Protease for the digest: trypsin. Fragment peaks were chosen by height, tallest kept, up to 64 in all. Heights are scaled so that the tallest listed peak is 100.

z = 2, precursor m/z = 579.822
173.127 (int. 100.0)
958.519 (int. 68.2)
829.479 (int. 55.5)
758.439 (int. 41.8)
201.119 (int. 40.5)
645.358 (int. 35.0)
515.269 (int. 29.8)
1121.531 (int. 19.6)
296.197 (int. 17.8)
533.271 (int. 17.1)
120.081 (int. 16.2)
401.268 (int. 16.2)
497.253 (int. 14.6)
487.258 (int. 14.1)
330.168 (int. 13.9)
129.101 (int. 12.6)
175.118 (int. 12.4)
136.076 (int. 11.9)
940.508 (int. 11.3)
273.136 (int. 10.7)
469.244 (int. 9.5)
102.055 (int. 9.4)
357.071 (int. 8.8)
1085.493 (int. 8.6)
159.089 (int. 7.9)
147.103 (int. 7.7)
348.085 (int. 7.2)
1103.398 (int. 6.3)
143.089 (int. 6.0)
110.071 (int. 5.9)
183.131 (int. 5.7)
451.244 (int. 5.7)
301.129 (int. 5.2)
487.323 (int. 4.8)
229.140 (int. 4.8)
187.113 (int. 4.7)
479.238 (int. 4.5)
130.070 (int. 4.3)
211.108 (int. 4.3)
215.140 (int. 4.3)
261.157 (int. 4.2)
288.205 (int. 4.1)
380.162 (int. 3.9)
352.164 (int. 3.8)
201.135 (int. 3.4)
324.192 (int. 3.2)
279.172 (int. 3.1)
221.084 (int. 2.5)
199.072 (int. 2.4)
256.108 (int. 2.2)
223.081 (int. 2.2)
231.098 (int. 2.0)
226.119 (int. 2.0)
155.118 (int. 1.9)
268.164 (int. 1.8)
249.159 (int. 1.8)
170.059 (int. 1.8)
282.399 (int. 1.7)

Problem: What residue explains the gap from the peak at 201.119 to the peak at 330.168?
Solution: Peak-to-peak difference 129.049; matches glutamate (E), residue mass 129.043.

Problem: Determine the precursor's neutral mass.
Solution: 1157.629 Da = 2 × (m/z − 1.00728).

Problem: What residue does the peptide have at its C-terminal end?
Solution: R, arginine.

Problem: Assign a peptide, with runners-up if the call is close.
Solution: SLEALEDLLR [99%]

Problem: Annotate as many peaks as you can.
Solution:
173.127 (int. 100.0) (a(2)+)
958.519 (int. 68.2) (y(8)+)
829.479 (int. 55.5) (y(7)+)
758.439 (int. 41.8) (y(6)+)
201.119 (int. 40.5) (b(2)+)
645.358 (int. 35.0) (y(5)+)
515.269 (int. 29.8) (?)
1121.531 (int. 19.6) (?)
296.197 (int. 17.8) (?)
533.271 (int. 17.1) (?)
120.081 (int. 16.2) (?)
401.268 (int. 16.2) (?)
497.253 (int. 14.6) (?)
487.258 (int. 14.1) (?)
330.168 (int. 13.9) (b(3)+)
129.101 (int. 12.6) (?)
175.118 (int. 12.4) (y(1)+)
136.076 (int. 11.9) (?)
940.508 (int. 11.3) (y(8)-H2O+)
273.136 (int. 10.7) (?)
469.244 (int. 9.5) (?)
102.055 (int. 9.4) (imm. E)
357.071 (int. 8.8) (?)
1085.493 (int. 8.6) (?)
159.089 (int. 7.9) (?)
147.103 (int. 7.7) (?)
348.085 (int. 7.2) (?)
1103.398 (int. 6.3) (?)
143.089 (int. 6.0) (?)
110.071 (int. 5.9) (?)
183.131 (int. 5.7) (?)
451.244 (int. 5.7) (?)
301.129 (int. 5.2) (?)
487.323 (int. 4.8) (?)
229.140 (int. 4.8) (?)
187.113 (int. 4.7) (?)
479.238 (int. 4.5) (?)
130.070 (int. 4.3) (?)
211.108 (int. 4.3) (?)
215.140 (int. 4.3) (?)
261.157 (int. 4.2) (?)
288.205 (int. 4.1) (y(2)+)
380.162 (int. 3.9) (?)
352.164 (int. 3.8) (?)
201.135 (int. 3.4) (?)
324.192 (int. 3.2) (?)
279.172 (int. 3.1) (?)
221.084 (int. 2.5) (?)
199.072 (int. 2.4) (?)
256.108 (int. 2.2) (?)
223.081 (int. 2.2) (?)
231.098 (int. 2.0) (?)
226.119 (int. 2.0) (?)
155.118 (int. 1.9) (?)
268.164 (int. 1.8) (?)
249.159 (int. 1.8) (?)
170.059 (int. 1.8) (?)
282.399 (int. 1.7) (?)

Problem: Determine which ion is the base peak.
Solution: Assignment for m/z 173.127: a(2)+, i.e. the first 2 residues (SL), charge 1+, minus CO.

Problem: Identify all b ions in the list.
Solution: b2 and b3.

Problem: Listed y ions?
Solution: y1, y2, y5, y6, y7 and y8.

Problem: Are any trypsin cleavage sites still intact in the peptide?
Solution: None were missed.